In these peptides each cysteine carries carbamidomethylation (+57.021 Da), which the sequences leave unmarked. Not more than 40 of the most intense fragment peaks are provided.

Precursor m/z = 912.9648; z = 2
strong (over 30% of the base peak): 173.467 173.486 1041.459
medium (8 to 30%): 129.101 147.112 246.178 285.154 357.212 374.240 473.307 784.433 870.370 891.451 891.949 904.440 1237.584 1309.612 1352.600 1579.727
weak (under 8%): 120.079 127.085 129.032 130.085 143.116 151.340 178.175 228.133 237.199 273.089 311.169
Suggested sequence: [Carbamyl]-IQAQDRDGNPVDVQVK 0.35; none of these 0.65
Neutral mass: 1823.915 Da
Peaks accounted for: 1041.459 = b9; 904.440 = precursor-NH3(2+); 473.307 = y4; 1352.600 = b12; 147.112 = y1; 129.101 = a1; 1579.727 = b14; 357.212 = y3-NH3; 1237.584 = b11; 285.154 = b2; 246.178 = y2; 374.240 = y3; 311.169 = int. NPV; 130.085 = y1-NH3; 228.133 = int. VQ

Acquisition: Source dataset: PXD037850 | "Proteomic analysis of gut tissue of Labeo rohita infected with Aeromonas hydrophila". Sample origin: Labeo rohita. Recorded for this sample: material: intestine tissue; treatment: vehicle (PBS injection); time: 48 hours post infection. The protease here was trypsin. Mass spectrometer: Orbitrap Fusion. Fragmentation method: HCD.